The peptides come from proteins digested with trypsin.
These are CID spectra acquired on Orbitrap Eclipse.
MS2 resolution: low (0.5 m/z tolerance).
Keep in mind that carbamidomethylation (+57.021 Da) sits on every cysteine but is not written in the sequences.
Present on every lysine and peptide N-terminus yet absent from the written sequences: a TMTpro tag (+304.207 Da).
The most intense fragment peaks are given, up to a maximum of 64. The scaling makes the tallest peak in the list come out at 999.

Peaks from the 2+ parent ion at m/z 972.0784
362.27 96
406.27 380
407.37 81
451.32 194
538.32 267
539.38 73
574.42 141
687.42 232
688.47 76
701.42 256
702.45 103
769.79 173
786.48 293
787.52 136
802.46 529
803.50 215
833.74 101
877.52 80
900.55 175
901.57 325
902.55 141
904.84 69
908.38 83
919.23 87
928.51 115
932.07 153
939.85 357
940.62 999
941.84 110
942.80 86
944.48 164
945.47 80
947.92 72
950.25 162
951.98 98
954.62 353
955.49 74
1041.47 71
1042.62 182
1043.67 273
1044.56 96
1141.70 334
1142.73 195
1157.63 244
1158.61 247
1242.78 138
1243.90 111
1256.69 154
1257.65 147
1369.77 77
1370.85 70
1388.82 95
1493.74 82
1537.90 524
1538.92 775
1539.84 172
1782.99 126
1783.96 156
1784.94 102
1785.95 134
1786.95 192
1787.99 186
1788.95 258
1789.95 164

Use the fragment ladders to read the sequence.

The precursor m/z of 972.0784 at charge 2+ translates to a neutral mass of 1942.142 Da.

The y-ion series, read from the C-terminus, with a start of 19.018 (water plus a proton):
y1 451.32: +432.30 = K(+304.21)
y2 538.32: +87.00 = S
y3 701.42: +163.10 = Y
y4 802.46: +101.04 = T
y5 901.57: +99.11 = V
y7 1043.67: +142.10 = maybe A + A
y8 1157.63: +113.96 = N
y9 1256.69: +99.06 = V
y10 1369.77: +113.08 = L/I
y12 1537.90: +168.13 = a gap that fits A + P (order open)
From the last y ion to the intact peptide (MH+): 405.25 = T with the terminal +304.21

Reading from the N-terminal end, the b series starts at a proton (1.007):
b1 406.27: +405.26 = T with the terminal +304.21
b3 574.42: +168.15 = a gap that fits A + P (order open)
b4 687.42: +113.00 = L/I
b5 786.48: +99.06 = V
b6 900.55: +114.07 = N
b8 1042.62: +142.07 = maybe A + A
b9 1141.70: +99.08 = V
b10 1242.78: +101.08 = T
End of the b ladder to MH+ - H2O: 682.36 = a stretch of undetermined residues

These singly charged ions give only part of the sequence: T[gap 168.15]LVN[gap 142.07]VTYSK. L stands for leucine or isoleucine, which have the same mass.

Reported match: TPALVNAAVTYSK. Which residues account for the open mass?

168.15: PA, 168.090 by calculation
142.07: AA, 142.074 by calculation
The peptide's calculated mass is 1942.138 Da.

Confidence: 99%
Explained peaks: 406.27 [b1]; 407.37 [b1 iso1]; 451.32 [y1]; 538.32 [y2]; 539.38 [y2 iso1]; 574.42 [b3]; 687.42 [b4]; 688.47 [b4 iso1]; 701.42 [y3]; 702.45 [y3 iso1]; 786.48 [b5]; 787.52 [b5 iso1]; 802.46 [y4]; 803.50 [y4 iso1]; 900.55 [b6]; 901.57 [y5]; 902.55 [y5 iso1]; 954.62 [b7-NH3 or y6-H2O]; 1042.62 [b8]; 1043.67 [y7]; 1044.56 [y7 iso1]; 1141.70 [b9]; 1142.73 [b9 iso1]; 1157.63 [y8]; 1242.78 [b10]; 1243.90 [b10 iso1]; 1256.69 [y9]; 1257.65 [y9 iso1]; 1369.77 [y10]; 1370.85 [y10 iso1]; 1388.82 [b11-NH3]; 1537.90 [y12]